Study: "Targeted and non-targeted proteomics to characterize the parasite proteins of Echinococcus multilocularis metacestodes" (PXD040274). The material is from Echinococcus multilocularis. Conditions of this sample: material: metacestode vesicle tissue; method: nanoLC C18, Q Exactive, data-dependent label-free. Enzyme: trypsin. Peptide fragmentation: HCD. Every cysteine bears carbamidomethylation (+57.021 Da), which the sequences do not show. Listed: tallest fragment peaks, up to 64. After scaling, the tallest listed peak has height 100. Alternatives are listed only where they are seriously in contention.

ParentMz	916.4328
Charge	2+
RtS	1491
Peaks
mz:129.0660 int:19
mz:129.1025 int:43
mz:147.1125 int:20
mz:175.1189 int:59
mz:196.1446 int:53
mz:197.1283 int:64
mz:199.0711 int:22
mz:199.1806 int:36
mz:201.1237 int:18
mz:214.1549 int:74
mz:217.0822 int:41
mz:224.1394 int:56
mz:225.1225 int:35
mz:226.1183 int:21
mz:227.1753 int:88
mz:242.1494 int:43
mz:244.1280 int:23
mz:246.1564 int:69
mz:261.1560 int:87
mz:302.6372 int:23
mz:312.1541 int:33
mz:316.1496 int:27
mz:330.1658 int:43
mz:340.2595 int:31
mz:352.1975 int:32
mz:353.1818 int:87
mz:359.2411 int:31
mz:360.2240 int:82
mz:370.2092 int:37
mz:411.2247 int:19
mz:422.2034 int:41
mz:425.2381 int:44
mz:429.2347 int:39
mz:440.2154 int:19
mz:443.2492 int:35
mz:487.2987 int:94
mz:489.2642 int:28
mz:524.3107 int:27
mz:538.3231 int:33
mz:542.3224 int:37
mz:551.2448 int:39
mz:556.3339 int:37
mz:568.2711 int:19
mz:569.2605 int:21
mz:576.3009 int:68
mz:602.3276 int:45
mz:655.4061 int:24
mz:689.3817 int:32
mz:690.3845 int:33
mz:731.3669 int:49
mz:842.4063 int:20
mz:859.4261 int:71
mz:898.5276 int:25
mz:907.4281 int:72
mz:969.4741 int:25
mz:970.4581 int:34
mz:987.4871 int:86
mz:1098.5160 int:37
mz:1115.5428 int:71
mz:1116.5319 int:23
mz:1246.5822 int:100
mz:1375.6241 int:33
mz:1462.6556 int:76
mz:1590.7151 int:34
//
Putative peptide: QLQSEMQQQEDQIAR, 99%
Precursor mass error: -1.1 ppm
Matched intensity: 54%
Backbone bonds with an ion: 13 of 14
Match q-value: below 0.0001
From protein: Myosin heavy chain (EmuJ_000920900, A0A068YE18)
Protein positions: 964-978
Taxon: Echinococcus multilocularis
Order not fixed by the main ion series: Q1-L2
Annotated peaks:
y10+ 1246.58
y4+ 487.30
b3-NH3+ 353.18
y8+ 987.49
y12+ 1462.66
a2+ 214.15
parent-H2O++ 907.43
y7+ 859.43
y9+ 1115.54
y2+ 246.16
y1+ 175.12
b2-H2O+ 224.14
y6+ 731.37
y5+ 602.33
b2+ 242.15
internal SE 217.08
y9-NH3+ 1098.52
b3+ 370.21
b2-NH3+ 225.12
y8-NH3+ 970.46
y13+ 1590.72
y11+ 1375.62
b3-H2O+ 352.20
y3+ 359.24
y8-H2O+ 969.47
internal SE-H2O 199.07
b5-NH3+ 569.26
y7-NH3+ 842.41
b4-NH3+ 440.22
b5-H2O+ 568.27